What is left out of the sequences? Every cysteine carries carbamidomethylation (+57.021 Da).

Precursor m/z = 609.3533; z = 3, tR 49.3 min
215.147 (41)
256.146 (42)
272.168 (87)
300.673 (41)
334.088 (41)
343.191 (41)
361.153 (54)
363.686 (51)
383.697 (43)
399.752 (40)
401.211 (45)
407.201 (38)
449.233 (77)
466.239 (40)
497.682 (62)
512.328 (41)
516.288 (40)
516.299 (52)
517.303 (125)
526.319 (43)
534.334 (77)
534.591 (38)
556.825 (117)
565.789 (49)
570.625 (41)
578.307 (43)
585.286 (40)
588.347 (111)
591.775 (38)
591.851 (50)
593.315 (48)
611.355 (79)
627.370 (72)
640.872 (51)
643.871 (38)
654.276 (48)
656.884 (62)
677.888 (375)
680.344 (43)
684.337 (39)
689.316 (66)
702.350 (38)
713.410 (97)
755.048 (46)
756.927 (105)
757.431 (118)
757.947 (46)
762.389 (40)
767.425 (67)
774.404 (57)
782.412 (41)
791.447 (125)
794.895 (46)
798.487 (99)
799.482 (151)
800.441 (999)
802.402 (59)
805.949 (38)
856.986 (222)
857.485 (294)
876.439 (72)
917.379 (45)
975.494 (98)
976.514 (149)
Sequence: ILSSATADRIPIAVSGVR - 99%
PTMs: none; Molecular formula: C79H140N24O25; Cleavages seen: 11 of 17; Protein: Stalled ribosome sensor GCN1 (GCN1, Q92616); Location: 2513-2530; Organism: Homo sapiens; Precursor neutral mass: 1825.038 Da; Peptide ends: one end was not made by the enzyme
Peaks accounted for: 800.441 [y16²⁺] | 677.888 [y13²⁺] | 857.485 [y17²⁺ M+1] | 856.986 [y17²⁺] | 517.303 [y5] | 791.447 [y16-H2O²⁺] | 757.431 [y15²⁺ M+1] | 588.347 [y6] | 756.927 [y15²⁺] | 798.487 [y8] | 713.410 [y14²⁺] | 611.355 [b12-NH3²⁺] | 534.334 [y10²⁺] | 627.370 [y12²⁺] | 591.851 [y11²⁺] | 401.211 [y4-NH3] | 399.752 [y8²⁺]

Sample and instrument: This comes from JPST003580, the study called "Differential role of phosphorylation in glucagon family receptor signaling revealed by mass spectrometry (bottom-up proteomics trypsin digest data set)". The specimen is from Homo sapiens. The protease used was trypsin.